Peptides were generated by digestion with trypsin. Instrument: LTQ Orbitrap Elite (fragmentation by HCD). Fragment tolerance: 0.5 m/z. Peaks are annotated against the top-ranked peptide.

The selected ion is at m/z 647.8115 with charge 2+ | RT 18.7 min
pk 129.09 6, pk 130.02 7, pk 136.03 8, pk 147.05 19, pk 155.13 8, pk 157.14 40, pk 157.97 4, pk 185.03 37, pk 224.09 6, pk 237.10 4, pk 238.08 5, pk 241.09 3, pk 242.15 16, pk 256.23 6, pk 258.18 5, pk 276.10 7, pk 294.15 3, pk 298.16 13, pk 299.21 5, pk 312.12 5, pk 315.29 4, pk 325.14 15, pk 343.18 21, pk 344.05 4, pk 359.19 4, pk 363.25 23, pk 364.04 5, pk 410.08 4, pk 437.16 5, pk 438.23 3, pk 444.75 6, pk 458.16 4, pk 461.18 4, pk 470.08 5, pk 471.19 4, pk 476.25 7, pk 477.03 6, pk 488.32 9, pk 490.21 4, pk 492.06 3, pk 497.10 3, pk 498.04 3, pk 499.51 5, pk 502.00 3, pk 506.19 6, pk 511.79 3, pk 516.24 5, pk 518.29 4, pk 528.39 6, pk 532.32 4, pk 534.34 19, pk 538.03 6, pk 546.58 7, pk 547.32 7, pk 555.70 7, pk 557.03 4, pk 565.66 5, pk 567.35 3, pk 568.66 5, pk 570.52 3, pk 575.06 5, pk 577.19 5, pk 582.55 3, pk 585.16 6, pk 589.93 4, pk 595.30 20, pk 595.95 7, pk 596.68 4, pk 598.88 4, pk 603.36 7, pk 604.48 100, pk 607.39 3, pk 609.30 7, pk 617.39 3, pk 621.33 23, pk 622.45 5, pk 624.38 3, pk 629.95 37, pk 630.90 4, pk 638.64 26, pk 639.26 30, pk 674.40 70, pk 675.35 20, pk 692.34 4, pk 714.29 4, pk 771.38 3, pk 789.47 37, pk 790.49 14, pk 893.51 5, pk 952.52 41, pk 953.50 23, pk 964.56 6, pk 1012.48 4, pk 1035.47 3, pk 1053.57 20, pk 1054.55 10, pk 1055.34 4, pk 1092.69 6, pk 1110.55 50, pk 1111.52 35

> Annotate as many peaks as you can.
147.05: y1+
276.10: y2+
363.25: y3+
476.25: y4+
674.40: y6+
789.47: y7+
952.52: y8+
1053.57: y9+
1110.55: y10+
604.48: y11++
185.03: b2+
242.15: b3+
343.18: b4+
506.19: b5+
621.33: b6+
129.09: y1-H2O+
258.18: y2-H2O+
771.38: y7-H2O+
595.30: y11-H2O++
224.09: b3-H2O+
325.14: b4-H2O+
488.32: b5-H2O+
603.36: b6-H2O+
157.14: a2+
315.29: a4+
639.26: p-H2O++
136.03: immonium Y
622.45: b6+ iso1
675.35: y6+ iso1
790.49: y7+ iso1
953.50: y8+ iso1
1054.55: y9+ iso1
1111.52: y10+ iso1

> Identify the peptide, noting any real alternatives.
SPGTYDPTLSEK - 99%